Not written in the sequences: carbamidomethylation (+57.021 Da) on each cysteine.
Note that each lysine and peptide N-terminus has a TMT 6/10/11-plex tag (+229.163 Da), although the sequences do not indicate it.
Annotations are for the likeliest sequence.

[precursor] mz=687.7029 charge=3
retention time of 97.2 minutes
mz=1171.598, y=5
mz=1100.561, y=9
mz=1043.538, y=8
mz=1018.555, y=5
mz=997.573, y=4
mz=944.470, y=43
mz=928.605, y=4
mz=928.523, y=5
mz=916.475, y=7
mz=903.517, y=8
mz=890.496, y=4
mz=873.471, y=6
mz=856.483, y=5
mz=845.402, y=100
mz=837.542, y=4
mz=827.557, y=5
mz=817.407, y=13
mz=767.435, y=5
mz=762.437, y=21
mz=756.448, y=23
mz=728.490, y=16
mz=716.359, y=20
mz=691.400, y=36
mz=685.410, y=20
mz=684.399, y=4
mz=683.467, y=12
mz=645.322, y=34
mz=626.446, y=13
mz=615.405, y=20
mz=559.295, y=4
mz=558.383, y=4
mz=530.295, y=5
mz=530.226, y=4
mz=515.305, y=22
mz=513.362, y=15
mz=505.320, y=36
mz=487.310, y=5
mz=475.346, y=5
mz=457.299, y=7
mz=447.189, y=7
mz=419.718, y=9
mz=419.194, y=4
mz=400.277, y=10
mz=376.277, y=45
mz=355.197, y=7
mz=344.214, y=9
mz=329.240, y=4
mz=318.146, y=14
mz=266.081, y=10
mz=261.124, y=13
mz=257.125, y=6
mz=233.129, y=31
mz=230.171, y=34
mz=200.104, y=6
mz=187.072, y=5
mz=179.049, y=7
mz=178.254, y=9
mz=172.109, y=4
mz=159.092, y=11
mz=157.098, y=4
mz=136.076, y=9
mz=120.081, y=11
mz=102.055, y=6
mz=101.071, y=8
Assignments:
| m/z | ion |
|---|---|
| 101.071 | imm(Q) |
| 102.055 | imm(E) |
| 157.098 | int. VG |
| 159.092 | imm(W) |
| 172.109 | int. AQ-28 |
| 187.072 | int. DA |
| 200.104 | int. AQ |
| 230.171 | intact tag |
| 257.125 | int. GAQ |
| 344.214 | b1 |
| 376.277 | y1 |
| 487.310 | y2-18 |
| 505.320 | y2 |
| 530.295 | b2 |
| 645.322 | b3 |
| 691.400 | y3 |
| 716.359 | b4 |
| 762.437 | y4 |
| 817.407 | a5 |
| 845.402 | b5 |
| 873.471 | y5-17 |
| 890.496 | y5 |
| 916.475 | a6 |
| 944.470 | b6 |
| 1018.555 | y7 |
| 1043.538 | b7 |
| 1100.561 | b8 |
| 1171.598 | b9 |
Best match: NWDAEVVGAQAWEK
Probability correct: 0.99
Modified residues: only the fixed ones; Elemental formula: C88[13C]8H143N21[15N]2O27; Monoisotopic mass: 2060.0733 Da; Mass error: +6.6 ppm; Intensity explained: 58%; Bond coverage: 13 of 13; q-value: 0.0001; Observed mass: 2060.087 Da; Order not shown by the fragments: none

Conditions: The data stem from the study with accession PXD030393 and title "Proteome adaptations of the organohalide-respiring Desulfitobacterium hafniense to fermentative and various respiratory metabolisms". Organism of origin: Desulfitobacterium hafniense DCB-2. For digestion, trypsin was used. Precursors were fragmented using HCD; instrument: Orbitrap Fusion Lumos.